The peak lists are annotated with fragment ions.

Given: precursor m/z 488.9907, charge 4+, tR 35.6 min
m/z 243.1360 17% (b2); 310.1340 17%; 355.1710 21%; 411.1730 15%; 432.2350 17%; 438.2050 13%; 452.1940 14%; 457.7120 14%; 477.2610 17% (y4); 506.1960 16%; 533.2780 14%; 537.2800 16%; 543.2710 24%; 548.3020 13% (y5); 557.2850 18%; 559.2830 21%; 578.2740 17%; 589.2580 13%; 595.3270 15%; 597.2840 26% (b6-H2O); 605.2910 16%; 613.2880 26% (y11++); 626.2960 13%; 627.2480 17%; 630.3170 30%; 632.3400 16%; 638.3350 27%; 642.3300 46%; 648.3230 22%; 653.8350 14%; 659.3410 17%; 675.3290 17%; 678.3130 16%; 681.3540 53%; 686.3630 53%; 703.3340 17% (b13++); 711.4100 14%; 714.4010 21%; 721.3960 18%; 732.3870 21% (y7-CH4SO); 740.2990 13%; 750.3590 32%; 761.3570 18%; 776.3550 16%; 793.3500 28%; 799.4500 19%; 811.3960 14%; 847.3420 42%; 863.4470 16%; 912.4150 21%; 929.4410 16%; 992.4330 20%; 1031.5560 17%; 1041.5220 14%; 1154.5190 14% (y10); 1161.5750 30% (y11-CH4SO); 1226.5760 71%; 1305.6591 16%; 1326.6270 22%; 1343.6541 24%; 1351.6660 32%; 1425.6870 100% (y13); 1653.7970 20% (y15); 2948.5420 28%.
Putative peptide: LEGDLSLADKDM[Oxidation]TAKDSK
Match confidence: probable, 90%
Alternatives: none close
PTMs: oxidation on M12 | Calculated monoisotopic mass: 1951.9408 Da | Precursor error: -3.7 ppm | Explained intensity: 21% | Bonds covered: 7 of 17 | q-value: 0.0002 | Species: Homo sapiens | Neutral mass: 1951.934 Da | Residues whose order the peaks leave open: L1-E2, D4-L5, S6-L7, D9-T13, K15-K18

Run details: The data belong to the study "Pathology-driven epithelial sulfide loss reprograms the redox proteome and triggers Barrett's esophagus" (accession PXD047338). The biological material was derived from Homo sapiens. Experimental condition: material: esophageal biopsy. Proteins were digested with trypsin. These spectra were measured on timsTOF Pro 2.